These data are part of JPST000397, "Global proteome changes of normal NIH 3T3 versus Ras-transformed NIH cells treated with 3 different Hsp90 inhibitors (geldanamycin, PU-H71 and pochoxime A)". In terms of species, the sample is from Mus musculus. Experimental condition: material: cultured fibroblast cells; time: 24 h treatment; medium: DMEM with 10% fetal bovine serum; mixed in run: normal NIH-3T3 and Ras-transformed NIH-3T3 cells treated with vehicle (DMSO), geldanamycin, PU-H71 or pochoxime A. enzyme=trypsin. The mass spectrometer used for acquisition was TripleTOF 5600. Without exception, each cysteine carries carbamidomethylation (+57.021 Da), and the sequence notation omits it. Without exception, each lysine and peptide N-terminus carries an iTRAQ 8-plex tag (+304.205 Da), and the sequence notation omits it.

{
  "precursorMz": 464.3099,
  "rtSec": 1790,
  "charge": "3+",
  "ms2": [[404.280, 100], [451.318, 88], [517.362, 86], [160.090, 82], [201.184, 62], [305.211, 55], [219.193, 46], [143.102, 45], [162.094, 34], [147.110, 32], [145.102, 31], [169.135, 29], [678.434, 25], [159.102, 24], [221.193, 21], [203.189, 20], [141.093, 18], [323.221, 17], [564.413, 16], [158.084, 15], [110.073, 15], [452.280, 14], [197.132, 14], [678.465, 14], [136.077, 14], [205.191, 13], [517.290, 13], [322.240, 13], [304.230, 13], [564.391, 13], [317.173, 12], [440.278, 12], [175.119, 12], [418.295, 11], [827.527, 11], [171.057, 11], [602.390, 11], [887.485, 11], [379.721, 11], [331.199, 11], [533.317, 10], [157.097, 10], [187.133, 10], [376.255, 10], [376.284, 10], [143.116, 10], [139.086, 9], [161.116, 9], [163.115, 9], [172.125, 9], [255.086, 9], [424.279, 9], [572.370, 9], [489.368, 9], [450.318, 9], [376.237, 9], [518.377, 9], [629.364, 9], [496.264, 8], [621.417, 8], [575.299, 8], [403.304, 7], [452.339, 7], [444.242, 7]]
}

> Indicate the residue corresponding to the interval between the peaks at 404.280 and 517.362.
A gap of 113.082 fits leucine or isoleucine (L/I), residue mass 113.084.

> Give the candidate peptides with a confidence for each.
VLPVGGIK (0.99)

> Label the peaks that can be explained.
305.211 -> tag ion | 376.284 -> a_1 | 404.280 -> b_1 | 451.318 -> y_1 | 489.368 -> a_2 | 517.362 -> b_2 | 621.417 -> y_3 | 678.434 -> y_4 | 827.527 -> b_6

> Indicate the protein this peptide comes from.
Lon protease homolog, mitochondrial (Lonp1, Q8CGK3), residues 878 to 885; the same sequence is also encoded elsewhere (other genes: 1).

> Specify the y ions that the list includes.
y1, y3 and y4.

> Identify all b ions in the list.
b1, b2 and b6.

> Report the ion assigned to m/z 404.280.
That peak, m/z 404.280, is b_1: the first residue (V), charge 1+.